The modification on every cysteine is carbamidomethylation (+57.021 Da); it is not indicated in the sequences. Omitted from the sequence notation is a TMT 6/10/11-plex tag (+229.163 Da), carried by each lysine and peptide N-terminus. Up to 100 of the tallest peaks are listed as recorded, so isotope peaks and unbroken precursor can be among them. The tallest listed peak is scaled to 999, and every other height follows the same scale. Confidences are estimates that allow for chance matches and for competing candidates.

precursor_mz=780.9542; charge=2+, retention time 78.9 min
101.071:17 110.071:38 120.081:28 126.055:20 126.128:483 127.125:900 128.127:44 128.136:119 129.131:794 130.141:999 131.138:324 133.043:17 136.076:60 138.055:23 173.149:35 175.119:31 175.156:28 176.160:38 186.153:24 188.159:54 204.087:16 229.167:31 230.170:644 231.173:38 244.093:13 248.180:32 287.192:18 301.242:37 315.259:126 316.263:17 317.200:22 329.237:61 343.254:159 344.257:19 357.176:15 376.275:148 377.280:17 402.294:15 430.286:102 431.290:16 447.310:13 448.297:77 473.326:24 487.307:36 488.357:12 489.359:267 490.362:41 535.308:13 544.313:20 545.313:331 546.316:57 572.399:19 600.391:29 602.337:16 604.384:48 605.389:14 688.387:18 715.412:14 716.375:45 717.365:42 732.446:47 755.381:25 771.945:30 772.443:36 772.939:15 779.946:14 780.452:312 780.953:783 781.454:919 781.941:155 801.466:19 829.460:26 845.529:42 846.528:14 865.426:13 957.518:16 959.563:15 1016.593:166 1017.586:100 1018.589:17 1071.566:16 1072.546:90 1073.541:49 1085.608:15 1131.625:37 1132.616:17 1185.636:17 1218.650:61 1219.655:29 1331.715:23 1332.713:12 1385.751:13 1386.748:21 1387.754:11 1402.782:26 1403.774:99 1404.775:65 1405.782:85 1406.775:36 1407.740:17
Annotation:
376.28  y1 +K
489.36  y2 +L
604.38  y3 +D
732.45  y4 +Q
845.53  y5 +I
959.56  y6 +N
1016.59  y7 +G
1131.63  y8 +N[Deamidated]
1218.65  y9 +S
343.25  b1 +I
430.29  b2 +S
545.31  b3 +N[Deamidated]
602.34  b4 +G
716.38  b5 +N
829.46  b6 +I
957.52  b7 +Q
1072.55  b8 +D
1185.64  b9 +L
715.41  y4-NH3
315.26  a1
402.29  a2
801.47  a6
771.95  precursor-H2O^2+
772.44  precursor-NH3^2+
780.95  precursor^2+
244.09  internal-QD
357.18  internal-IQD
101.07  immonium Q
230.17  tag ion
126.13  reporter
127.13  reporter
128.13  reporter
128.14  reporter
129.13  reporter
130.14  reporter
131.14  reporter
231.17  tag ion isotope
316.26  a1 isotope
344.26  b1 isotope
377.28  y1 isotope
431.29  b2 isotope
490.36  y2 isotope
546.32  b3 isotope
605.39  y3 isotope
772.94  precursor-NH3^2+ isotope
781.45  precursor^2+ isotope
846.53  y5 isotope
1073.54  b8 isotope
1219.66  y9 isotope
Possible sequences:
1. ISN[Deamidated]GNIQDLK - almost certain, 99%
Formula: C62[13C]8H119N15[15N]2O22 | Precursor mass error: +0.9 ppm | Matched intensity: 80% | Cleavages seen: 9 of 9 | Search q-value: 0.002 | Residues whose order the peaks leave open: none

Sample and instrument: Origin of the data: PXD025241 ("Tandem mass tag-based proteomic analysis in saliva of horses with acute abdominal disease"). This sample is of Equus caballus origin. Sample details: material: saliva; mixed conditions: acute abdominal disease and healthy horses with pooled internal standard. Cleavage enzyme: trypsin. Measurements were performed with Q Exactive Plus as the instrument.